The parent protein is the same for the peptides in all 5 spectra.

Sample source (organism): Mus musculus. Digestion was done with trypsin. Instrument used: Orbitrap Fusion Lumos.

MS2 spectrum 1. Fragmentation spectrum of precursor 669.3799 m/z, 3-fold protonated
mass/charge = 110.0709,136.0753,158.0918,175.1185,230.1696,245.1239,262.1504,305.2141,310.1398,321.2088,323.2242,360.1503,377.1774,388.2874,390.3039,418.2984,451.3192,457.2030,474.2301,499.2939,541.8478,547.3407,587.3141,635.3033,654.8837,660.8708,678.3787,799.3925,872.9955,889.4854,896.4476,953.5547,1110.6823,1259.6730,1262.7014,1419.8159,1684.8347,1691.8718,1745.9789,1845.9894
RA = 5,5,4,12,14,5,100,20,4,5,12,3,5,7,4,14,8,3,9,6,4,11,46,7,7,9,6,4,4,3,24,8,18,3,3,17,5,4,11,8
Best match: [+304.2071]-LEMK[+304.2071]PPDIPDSR (confidence 99%)
Peak assignments: 158.0918 is y1-NH3 | 175.1185 is y1 | 245.1239 is y2-NH3 | 262.1504 is y2 | 305.2141 is tag ion | 310.1398 is internal-PPD | 360.1503 is y3-NH3 | 377.1774 is y3 | 390.3039 is a1 | 418.2984 is b1 | 457.2030 is y4-NH3 | 474.2301 is y4 | 547.3407 is b2 | 587.3141 is y5 | 635.3033 is internal-PPDIPD | 678.3787 is b3 | 799.3925 is y7 | 872.9955 is b10++ | 896.4476 is y8 | 1110.6823 is b4 | 1419.8159 is b7

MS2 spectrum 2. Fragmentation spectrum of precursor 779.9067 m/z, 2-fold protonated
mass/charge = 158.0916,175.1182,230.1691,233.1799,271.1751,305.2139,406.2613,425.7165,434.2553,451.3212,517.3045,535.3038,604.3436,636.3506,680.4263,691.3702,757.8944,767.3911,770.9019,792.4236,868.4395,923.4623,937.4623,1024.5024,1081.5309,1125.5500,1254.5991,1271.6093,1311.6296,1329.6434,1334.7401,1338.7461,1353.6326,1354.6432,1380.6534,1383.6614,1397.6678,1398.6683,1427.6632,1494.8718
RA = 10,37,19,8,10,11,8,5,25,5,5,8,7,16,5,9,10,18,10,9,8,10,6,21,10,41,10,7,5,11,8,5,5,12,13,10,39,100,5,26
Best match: [+304.2071]-ETTMTSSTQIR (confidence 99%)
Peak assignments: 158.0916 is y1-NH3 | 175.1182 is y1 | 271.1751 is y2-NH3 | 305.2139 is tag ion | 406.2613 is a1 | 434.2553 is b1 | 517.3045 is y4 | 535.3038 is b2 | 604.3436 is y5 | 636.3506 is b3 | 691.3702 is y6 | 767.3911 is b4 | 770.9019 is p-H2O++ | 792.4236 is y7 | 868.4395 is b5 | 923.4623 is y8 | 937.4623 is b6-H2O | 1024.5024 is y9 | 1125.5500 is y10 | 1271.6093 is b9

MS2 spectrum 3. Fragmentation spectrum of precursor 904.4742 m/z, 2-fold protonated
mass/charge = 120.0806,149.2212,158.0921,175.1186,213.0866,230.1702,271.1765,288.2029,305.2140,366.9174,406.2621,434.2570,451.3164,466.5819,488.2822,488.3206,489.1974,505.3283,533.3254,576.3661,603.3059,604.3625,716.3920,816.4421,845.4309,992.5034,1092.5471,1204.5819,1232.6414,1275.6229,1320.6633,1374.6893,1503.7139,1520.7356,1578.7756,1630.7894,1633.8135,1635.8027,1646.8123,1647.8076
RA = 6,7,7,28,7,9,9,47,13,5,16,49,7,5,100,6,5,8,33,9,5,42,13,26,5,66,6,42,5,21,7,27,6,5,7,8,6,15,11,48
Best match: [+304.2071]-EVAPDFELDAELR (confidence 99%)
Peak assignments: 120.0806 is imm F | 158.0921 is y1-NH3 | 175.1186 is y1 | 213.0866 is internal-PD | 271.1765 is y2-NH3 | 288.2029 is y2 | 305.2140 is tag ion | 406.2621 is a1 | 434.2570 is b1 | 488.2822 is y4 | 489.1974 is internal-PDFE | 505.3283 is a2 | 533.3254 is b2 | 576.3661 is a3 | 603.3059 is y5 | 604.3625 is b3 | 716.3920 is y6 | 816.4421 is b5 | 845.4309 is y7 | 992.5034 is y8 | 1092.5471 is b7 | 1204.5819 is y10 | 1275.6229 is y11 | 1320.6633 is b9 | 1374.6893 is y12 | 1520.7356 is b11 | 1633.8135 is b12

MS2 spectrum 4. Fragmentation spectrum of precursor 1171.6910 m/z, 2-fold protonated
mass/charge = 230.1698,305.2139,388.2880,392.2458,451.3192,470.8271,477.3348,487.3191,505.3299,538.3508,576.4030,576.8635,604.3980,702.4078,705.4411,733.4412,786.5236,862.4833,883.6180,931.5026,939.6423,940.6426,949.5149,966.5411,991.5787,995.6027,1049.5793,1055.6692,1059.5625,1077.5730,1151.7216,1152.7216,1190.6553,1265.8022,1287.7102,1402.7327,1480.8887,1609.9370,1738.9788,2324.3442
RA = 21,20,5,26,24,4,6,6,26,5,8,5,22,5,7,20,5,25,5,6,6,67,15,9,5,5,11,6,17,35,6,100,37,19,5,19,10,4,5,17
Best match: [+304.2071]-SLVEESQLPDGK[+304.2071]K[+304.2071] (confidence 99%)
Peak assignments: 305.2139 is tag ion | 392.2458 is b1 | 451.3192 is y1 | 477.3348 is a2 | 487.3191 is b2-H2O | 505.3299 is b2 | 576.4030 is a3 | 604.3980 is b3 | 702.4078 is internal-PDGK[+304.2071] | 705.4411 is a4 | 733.4412 is b4 | 862.4833 is b5 | 883.6180 is y2 | 931.5026 is b6-H2O | 940.6426 is y3 | 949.5149 is b6 | 1049.5793 is a7 | 1055.6692 is y4 | 1059.5625 is b7-H2O | 1077.5730 is b7 | 1152.7216 is y5 | 1190.6553 is b8 | 1265.8022 is y6 | 1287.7102 is b9 | 1402.7327 is b10 | 1480.8887 is y8 | 1609.9370 is y9 | 1738.9788 is y10

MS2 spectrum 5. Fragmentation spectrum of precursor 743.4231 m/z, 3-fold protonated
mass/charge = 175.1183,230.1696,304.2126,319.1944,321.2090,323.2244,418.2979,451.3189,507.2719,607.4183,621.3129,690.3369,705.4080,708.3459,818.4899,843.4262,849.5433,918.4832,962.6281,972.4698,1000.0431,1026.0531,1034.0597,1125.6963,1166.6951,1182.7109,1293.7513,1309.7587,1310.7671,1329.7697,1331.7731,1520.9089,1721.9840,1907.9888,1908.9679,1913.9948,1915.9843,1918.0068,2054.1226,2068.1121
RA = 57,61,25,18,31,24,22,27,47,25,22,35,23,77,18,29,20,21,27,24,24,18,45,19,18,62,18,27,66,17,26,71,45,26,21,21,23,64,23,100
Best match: [+304.2071]-SDGGSPIQGYIIEK[+304.2071]R (confidence 99%)
Peak assignments: 175.1183 is y1 | 304.2126 is y2++ | 507.2719 is b2 | 607.4183 is y2 | 621.3129 is b4 | 690.3369 is b5-H2O | 708.3459 is b5 | 849.5433 is y4 | 918.4832 is b7 | 962.6281 is y5 | 1125.6963 is y6 | 1182.7109 is y7 | 1293.7513 is y8-NH3 | 1310.7671 is y8 | 1520.9089 is y10 | 1721.9840 is y13 | 2054.1226 is b14

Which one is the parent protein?
Titin (Ttn, A2ASS6).